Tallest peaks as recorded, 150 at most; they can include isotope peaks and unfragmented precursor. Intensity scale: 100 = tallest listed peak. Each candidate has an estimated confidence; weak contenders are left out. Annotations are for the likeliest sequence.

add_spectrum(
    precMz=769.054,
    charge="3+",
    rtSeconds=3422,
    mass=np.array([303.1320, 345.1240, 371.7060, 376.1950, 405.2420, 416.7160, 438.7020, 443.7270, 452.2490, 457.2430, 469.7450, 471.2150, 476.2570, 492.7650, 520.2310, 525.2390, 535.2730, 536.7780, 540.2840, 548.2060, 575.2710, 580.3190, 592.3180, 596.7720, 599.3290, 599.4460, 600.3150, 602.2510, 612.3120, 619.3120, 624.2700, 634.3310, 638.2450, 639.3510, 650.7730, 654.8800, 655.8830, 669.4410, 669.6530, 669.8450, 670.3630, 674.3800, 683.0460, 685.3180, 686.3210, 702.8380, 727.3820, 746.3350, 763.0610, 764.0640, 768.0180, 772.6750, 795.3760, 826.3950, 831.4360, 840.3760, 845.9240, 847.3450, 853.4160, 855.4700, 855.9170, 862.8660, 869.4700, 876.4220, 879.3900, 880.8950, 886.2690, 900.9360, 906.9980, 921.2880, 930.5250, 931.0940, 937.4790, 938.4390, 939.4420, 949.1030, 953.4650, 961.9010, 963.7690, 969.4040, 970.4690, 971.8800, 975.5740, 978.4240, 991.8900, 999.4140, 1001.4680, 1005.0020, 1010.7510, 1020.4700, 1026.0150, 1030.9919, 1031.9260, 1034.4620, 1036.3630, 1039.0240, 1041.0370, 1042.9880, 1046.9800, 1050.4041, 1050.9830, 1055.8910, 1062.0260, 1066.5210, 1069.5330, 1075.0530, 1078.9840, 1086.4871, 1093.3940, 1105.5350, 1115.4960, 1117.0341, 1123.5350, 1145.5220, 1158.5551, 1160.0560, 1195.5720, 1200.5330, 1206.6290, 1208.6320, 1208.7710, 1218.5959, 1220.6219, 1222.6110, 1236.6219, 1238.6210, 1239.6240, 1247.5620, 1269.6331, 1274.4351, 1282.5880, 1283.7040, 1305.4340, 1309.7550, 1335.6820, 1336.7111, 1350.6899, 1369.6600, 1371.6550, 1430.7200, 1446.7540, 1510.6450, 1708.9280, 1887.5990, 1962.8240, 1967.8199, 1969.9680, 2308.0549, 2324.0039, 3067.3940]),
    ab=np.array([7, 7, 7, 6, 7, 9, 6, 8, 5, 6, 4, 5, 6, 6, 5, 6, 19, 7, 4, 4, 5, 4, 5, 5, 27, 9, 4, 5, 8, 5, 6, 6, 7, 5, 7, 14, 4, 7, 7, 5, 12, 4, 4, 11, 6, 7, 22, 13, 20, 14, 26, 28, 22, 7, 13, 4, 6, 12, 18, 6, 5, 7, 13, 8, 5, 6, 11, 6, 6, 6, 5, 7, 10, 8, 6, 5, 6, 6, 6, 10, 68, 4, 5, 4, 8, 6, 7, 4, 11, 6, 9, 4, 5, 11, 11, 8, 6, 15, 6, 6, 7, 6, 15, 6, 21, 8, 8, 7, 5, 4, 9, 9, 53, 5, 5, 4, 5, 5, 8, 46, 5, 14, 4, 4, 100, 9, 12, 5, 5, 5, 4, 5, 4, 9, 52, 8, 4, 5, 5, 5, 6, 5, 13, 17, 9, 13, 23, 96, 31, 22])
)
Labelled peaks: 376.20 b7-H2O 2+, 525.24 b10-NH3 2+, 535.27 y13 2+, 599.33 y7, 670.36 y8, 727.38 y9, 763.06 precursor-H2O 3+, 937.48 b9, 970.47 y12, 1066.52 b10, 1069.53 y13, 1105.54 b11-H2O, 1123.54 b11, 1208.63 a12, 1218.60 b12-H2O, 1222.61 y15-NH3, 1236.62 b12, 1239.62 y15, 1335.68 b13, 1350.69 y16-H2O
ID: ESRPAEVPAEGLVN(deam)GAGAPGGGGVR
Est. probability: 85%
Competing matches: none found
Modified residues: deamidation on N14; Elemental formula: C96H157N31O35; Matched intensity: 31%; Backbone bonds with an ion: 8 of 24; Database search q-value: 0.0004; Protein match: EH domain-binding protein 1-like protein 1 (EHBP1L1, Q8N3D4); Protein positions: 1228-1252; Species: Homo sapiens

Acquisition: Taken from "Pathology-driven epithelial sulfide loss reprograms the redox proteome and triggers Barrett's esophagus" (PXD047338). Species: Homo sapiens. Experimental condition: material: esophageal biopsy. Digest: trypsin. For these measurements the instrument was timsTOF Pro 2.